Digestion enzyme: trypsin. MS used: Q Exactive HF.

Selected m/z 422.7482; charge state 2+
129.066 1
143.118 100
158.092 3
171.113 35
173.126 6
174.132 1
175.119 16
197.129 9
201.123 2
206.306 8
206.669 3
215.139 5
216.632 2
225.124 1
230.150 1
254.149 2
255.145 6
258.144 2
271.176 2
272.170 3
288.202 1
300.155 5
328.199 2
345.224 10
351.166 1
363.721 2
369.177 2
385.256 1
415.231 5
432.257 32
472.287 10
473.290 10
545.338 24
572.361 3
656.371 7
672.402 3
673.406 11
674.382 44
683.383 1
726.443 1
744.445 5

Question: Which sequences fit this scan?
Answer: GIEISGIR, probability 0.99

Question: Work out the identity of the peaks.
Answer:
a2 143.118
y6 674.382
b2 171.113
y4 432.257
y5 545.338
y1 175.119
y3 345.224
y6-H2O 656.371
y4-NH3 415.231
b3 300.155
y1-NH3 158.092
y3-NH3 328.199
y4^2 216.632
y2-NH3 271.176
int ISG 258.144
int IS 201.123
y2 288.202